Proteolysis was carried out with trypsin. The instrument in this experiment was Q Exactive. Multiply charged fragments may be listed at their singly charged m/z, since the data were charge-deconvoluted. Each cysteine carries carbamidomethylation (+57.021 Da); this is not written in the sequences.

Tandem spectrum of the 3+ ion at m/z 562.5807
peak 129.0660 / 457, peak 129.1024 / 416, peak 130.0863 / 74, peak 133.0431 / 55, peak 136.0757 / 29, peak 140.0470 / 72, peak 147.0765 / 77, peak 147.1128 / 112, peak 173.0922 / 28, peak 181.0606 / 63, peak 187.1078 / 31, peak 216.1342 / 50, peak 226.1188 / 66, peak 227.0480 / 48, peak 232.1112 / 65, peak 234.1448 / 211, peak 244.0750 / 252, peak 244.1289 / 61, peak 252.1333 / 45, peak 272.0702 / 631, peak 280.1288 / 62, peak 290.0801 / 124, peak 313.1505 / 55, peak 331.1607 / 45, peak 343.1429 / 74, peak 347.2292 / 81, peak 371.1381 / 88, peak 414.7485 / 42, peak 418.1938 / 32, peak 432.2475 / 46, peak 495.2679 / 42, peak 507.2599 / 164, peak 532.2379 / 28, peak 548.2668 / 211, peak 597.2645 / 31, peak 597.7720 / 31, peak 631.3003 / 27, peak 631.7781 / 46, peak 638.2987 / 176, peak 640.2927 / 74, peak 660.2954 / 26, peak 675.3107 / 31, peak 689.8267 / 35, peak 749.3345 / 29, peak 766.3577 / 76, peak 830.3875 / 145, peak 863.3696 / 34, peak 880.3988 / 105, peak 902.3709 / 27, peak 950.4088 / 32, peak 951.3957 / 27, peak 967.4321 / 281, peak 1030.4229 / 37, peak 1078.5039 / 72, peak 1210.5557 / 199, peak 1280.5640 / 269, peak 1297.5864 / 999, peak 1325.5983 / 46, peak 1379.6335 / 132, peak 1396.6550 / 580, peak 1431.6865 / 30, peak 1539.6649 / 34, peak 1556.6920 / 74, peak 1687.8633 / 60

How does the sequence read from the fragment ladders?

A precursor at m/z 562.5807 with charge 3+ means a neutral mass of 1684.720 Da.

y ions read from the C-terminal end; the starting point is water plus a proton (19.018):
y1 147.1128: +128.0950 = K
y2 234.1448: +87.0320 = S
y3 347.2292: +113.0844 = L/I
y4 507.2599: +160.0307 = C(+57.02)
y5 638.2987: +131.0388 = M
y6 766.3577: +128.0590 = Q
y7 880.3988: +114.0411 = N
y8 967.4321: +87.0333 = S
y10 1210.5557: +243.1236 = a gap consistent with D + K, or R + S
y11 1297.5864: +87.0307 = S
y12 1396.6550: +99.0686 = V
y13 1556.6920: +160.0370 = C(+57.02)
What is left from the last y ion to MH+: 129.04 = E

So far the sequence reads ECVS{243.1236}SNQMCLSK, with masses in place of the unread parts. Read L as L or I.

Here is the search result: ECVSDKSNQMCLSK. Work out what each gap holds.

243.1236: DK, 243.122 by calculation
Its calculated mass is 1684.722 Da, and the precursor gives 1684.720.

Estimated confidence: 0.99
Peaks accounted for: [(129.1024, "y1-H2O"), (130.0863, "y1-NH3"), (133.0431, "imm C(cam)"), (147.1128, "y1"), (187.1078, "internal VS"), (216.1342, "y2-H2O"), (234.1448, "y2"), (244.1289, "internal DK"), (272.0702, "b2-H2O"), (290.0801, "b2"), (313.1505, "internal SDK-H2O"), (331.1607, "internal SDK"), (347.2292, "y3"), (371.1381, "b3-H2O"), (418.1938, "internal SDKS"), (507.2599, "y4"), (548.2668, "y9^2"), (597.2645, "y10-NH3^2"), (638.2987, "y5"), (640.2927, "y11-H2O^2"), (689.8267, "y12-H2O^2"), (749.3345, "y6-NH3"), (766.3577, "y6"), (863.3696, "y7-NH3"), (880.3988, "y7"), (902.3709, "b8-H2O"), (950.4088, "y8-NH3"), (967.4321, "y8"), (1030.4229, "b9-H2O"), (1078.5039, "y9-NH3"), (1210.5557, "y10"), (1280.5640, "y11-NH3"), (1297.5864, "y11"), (1379.6335, "y12-NH3"), (1396.6550, "y12"), (1539.6649, "y13-NH3"), (1556.6920, "y13")]